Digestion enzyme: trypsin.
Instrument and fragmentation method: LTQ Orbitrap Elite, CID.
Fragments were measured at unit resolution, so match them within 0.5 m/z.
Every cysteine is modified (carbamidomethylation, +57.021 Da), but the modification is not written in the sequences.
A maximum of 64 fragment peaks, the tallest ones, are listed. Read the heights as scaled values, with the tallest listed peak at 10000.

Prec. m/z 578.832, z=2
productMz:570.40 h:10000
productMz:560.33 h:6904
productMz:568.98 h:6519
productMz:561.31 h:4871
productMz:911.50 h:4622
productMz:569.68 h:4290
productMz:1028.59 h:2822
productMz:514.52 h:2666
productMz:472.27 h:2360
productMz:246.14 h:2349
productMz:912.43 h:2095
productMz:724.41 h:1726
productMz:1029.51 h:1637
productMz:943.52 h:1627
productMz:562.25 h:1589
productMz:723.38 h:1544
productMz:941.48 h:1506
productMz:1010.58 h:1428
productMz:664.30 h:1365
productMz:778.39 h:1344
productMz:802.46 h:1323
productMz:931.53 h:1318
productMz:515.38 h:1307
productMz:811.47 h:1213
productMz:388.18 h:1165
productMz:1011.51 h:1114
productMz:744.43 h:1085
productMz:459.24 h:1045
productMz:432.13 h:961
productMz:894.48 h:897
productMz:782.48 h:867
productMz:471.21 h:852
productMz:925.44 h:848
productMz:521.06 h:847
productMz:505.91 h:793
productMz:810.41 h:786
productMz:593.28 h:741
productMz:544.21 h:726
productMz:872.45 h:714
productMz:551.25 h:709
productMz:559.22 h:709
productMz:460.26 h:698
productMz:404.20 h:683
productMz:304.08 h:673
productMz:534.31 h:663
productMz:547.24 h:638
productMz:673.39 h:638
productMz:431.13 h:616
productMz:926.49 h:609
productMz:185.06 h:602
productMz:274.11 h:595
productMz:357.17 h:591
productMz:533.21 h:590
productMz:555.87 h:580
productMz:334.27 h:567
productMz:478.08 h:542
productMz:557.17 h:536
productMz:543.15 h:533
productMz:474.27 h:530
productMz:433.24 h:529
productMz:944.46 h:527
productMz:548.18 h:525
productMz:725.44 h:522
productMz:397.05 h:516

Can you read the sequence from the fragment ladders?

For precursor m/z 578.832 and charge 2+: neutral mass 1155.649 Da.

y ions: C-terminus first, starting mass water plus a proton (19.018):
y2 246.14: +227.12 = possibly A + R, or K/Q + V, or L/I + N (order not shown)
y4 474.27: +228.13 = possibly D + L/I, or E + V, or M + P, or N + N (order not shown)
y? 802.46: +328.19 = a gap that this step does not resolve
y? 931.53: +129.07 = E
y? 1028.59: +97.06 = P
Between the last y ion and the whole peptide (MH+): 128.07 = K/Q

Beginning at a proton (1.007), read the b ions from the N-terminus:
b? 782.48: +781.47 = a gap that this step does not resolve
b? 911.50: +129.02 = E
b? 1010.58: +99.08 = V
How far from the last b ion to MH+ minus water? 128.07 = K/Q

Across the two ladders, b 782.48 to the complement of y 474.27: 99.09 = V

Together the steps give (K/Q)PE{328.19}VEV(K/Q), with each open stretch written as its mass.

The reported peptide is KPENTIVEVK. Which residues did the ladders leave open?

NTI weighs 328.175, for the gap of 328.19.
Calculated mass 1155.650 Da; observed 1155.649 Da.

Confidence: 99%
Fragment assignments: y2 (246.14), y3-H2O (357.17), y4 (474.27), parent-H2O++ (569.68), b7 (782.48), y7 (802.46), b8-NH3 (894.48), b8 (911.50), b8 iso1 (912.43), y8 (931.53), b9 (1010.58), y9 (1028.59), y9 iso1 (1029.51)